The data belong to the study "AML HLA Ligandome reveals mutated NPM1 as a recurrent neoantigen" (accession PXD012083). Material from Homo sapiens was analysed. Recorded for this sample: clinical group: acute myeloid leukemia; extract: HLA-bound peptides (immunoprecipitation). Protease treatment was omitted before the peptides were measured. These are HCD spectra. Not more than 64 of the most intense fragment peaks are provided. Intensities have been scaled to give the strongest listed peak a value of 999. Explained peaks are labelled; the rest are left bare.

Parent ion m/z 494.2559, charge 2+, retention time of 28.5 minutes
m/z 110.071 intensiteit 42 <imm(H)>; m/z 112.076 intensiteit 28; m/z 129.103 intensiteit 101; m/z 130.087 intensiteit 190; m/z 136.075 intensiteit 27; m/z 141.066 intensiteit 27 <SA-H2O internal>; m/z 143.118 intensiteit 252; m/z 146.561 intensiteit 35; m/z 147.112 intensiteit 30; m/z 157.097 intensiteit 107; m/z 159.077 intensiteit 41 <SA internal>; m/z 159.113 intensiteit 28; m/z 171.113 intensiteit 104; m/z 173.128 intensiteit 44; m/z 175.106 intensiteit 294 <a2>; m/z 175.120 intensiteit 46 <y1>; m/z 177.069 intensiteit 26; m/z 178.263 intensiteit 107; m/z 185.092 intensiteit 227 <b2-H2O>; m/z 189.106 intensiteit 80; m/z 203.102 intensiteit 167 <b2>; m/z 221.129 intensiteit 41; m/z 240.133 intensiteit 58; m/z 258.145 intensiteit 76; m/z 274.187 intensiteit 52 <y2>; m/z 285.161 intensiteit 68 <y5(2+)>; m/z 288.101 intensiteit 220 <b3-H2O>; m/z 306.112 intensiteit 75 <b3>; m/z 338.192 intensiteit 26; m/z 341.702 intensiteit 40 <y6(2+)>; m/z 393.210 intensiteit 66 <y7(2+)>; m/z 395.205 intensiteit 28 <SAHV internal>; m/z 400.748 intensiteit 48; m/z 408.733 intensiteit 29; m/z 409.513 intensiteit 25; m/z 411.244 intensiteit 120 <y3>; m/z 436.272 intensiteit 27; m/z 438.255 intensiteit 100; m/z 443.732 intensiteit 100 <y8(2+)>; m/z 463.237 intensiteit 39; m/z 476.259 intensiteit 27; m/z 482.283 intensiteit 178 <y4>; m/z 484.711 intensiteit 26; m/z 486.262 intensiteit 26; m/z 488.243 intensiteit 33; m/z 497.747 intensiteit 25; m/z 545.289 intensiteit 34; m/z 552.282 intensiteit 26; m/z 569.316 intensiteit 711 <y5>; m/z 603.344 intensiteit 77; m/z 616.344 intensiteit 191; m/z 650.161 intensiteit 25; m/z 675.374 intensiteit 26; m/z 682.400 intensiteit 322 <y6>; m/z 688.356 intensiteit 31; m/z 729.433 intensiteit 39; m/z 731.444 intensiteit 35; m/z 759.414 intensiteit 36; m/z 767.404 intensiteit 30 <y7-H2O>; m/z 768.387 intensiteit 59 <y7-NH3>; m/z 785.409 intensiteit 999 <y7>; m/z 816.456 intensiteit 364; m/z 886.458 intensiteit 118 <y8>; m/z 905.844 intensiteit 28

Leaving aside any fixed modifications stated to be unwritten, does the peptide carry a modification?
Negative.

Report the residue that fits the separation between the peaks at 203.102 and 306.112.
For a gap of 103.010, the match is cysteine (C), with residue mass 103.009.

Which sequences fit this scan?
TTCISAHVR - 0.99

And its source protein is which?
NADH dehydrogenase [ubiquinone] 1 alpha subcomplex subunit 11 (NDUFA11, Q86Y39), residues 73 to 81.

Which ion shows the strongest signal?
mz=785.409; ion=y7; description=the last 7 residues (CISAHVR), charge 1+

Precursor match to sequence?
Calculation gives m/z 494.2557, hence an error of +0.5 ppm.

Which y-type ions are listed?
y1, y2, y3, y4, y5, y6, y7 and y8.